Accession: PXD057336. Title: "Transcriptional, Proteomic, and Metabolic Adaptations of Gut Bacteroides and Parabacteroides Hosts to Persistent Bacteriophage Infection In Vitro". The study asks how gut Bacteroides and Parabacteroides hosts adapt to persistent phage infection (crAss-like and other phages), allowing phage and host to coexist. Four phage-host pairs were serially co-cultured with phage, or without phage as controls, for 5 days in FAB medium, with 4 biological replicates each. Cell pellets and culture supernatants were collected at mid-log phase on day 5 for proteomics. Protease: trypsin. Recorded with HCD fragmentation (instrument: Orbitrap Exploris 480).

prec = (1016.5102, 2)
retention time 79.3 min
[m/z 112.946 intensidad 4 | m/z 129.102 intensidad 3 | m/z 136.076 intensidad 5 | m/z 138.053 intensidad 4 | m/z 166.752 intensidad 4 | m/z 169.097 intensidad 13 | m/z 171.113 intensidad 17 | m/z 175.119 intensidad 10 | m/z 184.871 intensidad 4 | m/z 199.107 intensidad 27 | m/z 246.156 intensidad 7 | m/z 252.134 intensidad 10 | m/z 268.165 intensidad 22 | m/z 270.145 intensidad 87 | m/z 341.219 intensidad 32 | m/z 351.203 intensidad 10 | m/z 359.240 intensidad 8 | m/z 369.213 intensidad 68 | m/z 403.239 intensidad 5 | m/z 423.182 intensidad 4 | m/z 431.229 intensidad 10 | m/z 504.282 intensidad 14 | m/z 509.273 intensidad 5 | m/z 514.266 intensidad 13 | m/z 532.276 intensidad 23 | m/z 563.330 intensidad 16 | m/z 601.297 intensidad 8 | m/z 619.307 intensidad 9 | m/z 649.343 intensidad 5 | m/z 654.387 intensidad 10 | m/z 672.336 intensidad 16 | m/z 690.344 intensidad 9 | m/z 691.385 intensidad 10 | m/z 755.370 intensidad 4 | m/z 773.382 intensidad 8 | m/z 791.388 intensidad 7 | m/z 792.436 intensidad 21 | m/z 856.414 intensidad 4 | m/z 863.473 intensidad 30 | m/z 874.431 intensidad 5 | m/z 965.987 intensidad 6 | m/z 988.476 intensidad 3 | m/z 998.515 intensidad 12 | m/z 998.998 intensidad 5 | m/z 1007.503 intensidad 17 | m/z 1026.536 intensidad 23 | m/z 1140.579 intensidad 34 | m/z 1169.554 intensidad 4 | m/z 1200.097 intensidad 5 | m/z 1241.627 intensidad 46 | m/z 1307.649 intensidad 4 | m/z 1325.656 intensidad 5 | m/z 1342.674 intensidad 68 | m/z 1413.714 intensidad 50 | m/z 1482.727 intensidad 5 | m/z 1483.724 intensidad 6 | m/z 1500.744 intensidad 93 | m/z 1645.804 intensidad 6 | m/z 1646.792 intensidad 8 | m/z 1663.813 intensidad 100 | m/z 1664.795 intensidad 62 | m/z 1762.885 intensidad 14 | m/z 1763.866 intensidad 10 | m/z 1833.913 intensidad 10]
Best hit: TPAVYSATTNYATQGFLAR [99%]
Modifications: none
Formula: C91H138N24O29
Error: -0.2 ppm
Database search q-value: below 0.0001
Observed mass: 2031.006 Da
Stretches of unproven order: G15-F16
Peak labels:
[m/z 112.946 intensidad 4 (unknown) | m/z 129.102 intensidad 3 (unknown) | m/z 136.076 intensidad 5 (imm(Y)) | m/z 138.053 intensidad 4 (unknown) | m/z 166.752 intensidad 4 (unknown) | m/z 169.097 intensidad 13 (internal-PA) | m/z 171.113 intensidad 17 (a2+) | m/z 175.119 intensidad 10 (y1+) | m/z 184.871 intensidad 4 (unknown) | m/z 199.107 intensidad 27 (b2+) | m/z 246.156 intensidad 7 (y2+) | m/z 252.134 intensidad 10 (b3-H2O+) | m/z 268.165 intensidad 22 (internal-PAV) | m/z 270.145 intensidad 87 (b3+) | m/z 341.219 intensidad 32 (a4+) | m/z 351.203 intensidad 10 (b4-H2O+) | m/z 359.240 intensidad 8 (y3+) | m/z 369.213 intensidad 68 (b4+) | m/z 403.239 intensidad 5 (unknown) | m/z 423.182 intensidad 4 (unknown) | m/z 431.229 intensidad 10 (internal-PAVY) | m/z 504.282 intensidad 14 (a5+) | m/z 509.273 intensidad 5 (unknown) | m/z 514.266 intensidad 13 (b5-H2O+) | m/z 532.276 intensidad 23 (b5+) | m/z 563.330 intensidad 16 (y5+) | m/z 601.297 intensidad 8 (b6-H2O+) | m/z 619.307 intensidad 9 (b6+) | m/z 649.343 intensidad 5 (unknown) | m/z 654.387 intensidad 10 (unknown) | m/z 672.336 intensidad 16 (b7-H2O+) | m/z 690.344 intensidad 9 (b7+) | m/z 691.385 intensidad 10 (y6+) | m/z 755.370 intensidad 4 (unknown) | m/z 773.382 intensidad 8 (b8-H2O+) | m/z 791.388 intensidad 7 (b8+) | m/z 792.436 intensidad 21 (y7+) | m/z 856.414 intensidad 4 (unknown) | m/z 863.473 intensidad 30 (y8+) | m/z 874.431 intensidad 5 (b9-H2O+) | m/z 965.987 intensidad 6 (y18++) | m/z 988.476 intensidad 3 (b10-H2O+) | m/z 998.515 intensidad 12 (unknown) | m/z 998.998 intensidad 5 (unknown) | m/z 1007.503 intensidad 17 (parent-H2O++) | m/z 1026.536 intensidad 23 (y9+) | m/z 1140.579 intensidad 34 (y10+) | m/z 1169.554 intensidad 4 (b11+) | m/z 1200.097 intensidad 5 (unknown) | m/z 1241.627 intensidad 46 (y11+) | m/z 1307.649 intensidad 4 (unknown) | m/z 1325.656 intensidad 5 (y12-NH3+) | m/z 1342.674 intensidad 68 (y12+) | m/z 1413.714 intensidad 50 (y13+) | m/z 1482.727 intensidad 5 (y14-H2O+) | m/z 1483.724 intensidad 6 (y14-NH3+) | m/z 1500.744 intensidad 93 (y14+) | m/z 1645.804 intensidad 6 (y15-H2O+) | m/z 1646.792 intensidad 8 (y15-NH3+) | m/z 1663.813 intensidad 100 (y15+) | m/z 1664.795 intensidad 62 (unknown) | m/z 1762.885 intensidad 14 (y16+) | m/z 1763.866 intensidad 10 (unknown) | m/z 1833.913 intensidad 10 (y17+)]